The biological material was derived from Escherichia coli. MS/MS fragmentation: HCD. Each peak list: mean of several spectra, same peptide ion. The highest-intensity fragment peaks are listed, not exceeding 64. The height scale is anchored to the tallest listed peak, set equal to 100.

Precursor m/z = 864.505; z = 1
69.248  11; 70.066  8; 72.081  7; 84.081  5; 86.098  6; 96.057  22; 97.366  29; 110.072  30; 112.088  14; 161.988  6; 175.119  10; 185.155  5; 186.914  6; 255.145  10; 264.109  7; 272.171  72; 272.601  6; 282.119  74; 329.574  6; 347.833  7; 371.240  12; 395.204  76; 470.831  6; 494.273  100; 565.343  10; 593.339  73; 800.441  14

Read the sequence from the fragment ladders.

Taking the precursor at m/z 864.505 with its charge of 1+, we get a neutral mass of 863.498 Da.

y ions read from the C-terminal end; the starting point is water plus a proton (19.018):
y1 175.119: +156.101 = R
y2 272.171: +97.052 = P
y3 371.240: +99.069 = V
What remains between the final y ion and the whole peptide (MH+)? 493.26 = a gap that this step does not resolve

The b ladder begins at 1.007 (a proton) and is read from the N-terminus:
b 282.119: +281.112 = a gap that this step does not resolve
b 395.204: +113.085 = L/I
b 494.273: +99.069 = V
b 593.339: +99.066 = V
Last b ion to whole peptide (MH+, less water): 253.16 = maybe P + R; order not shown

So far the sequence reads [gap 281.112]LVVPR, with masses in place of the unread parts. Any L could be I.

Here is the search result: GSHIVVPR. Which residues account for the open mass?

GSH weighs 281.112, for the gap of 281.112.
Peptide mass: 863.498 Da (calculated).

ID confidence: secure
Ions assigned: 175.119 is y1, 272.171 is y2, 371.240 is y3, 282.119 is b3, 395.204 is b4, 494.273 is b5, 593.339 is b6, 565.343 is a6, 70.066 is Imm-P, 72.081 is Imm-V, 86.098 is Imm-L/I, 110.072 is Imm-H, 112.088 is Imm-R-NH3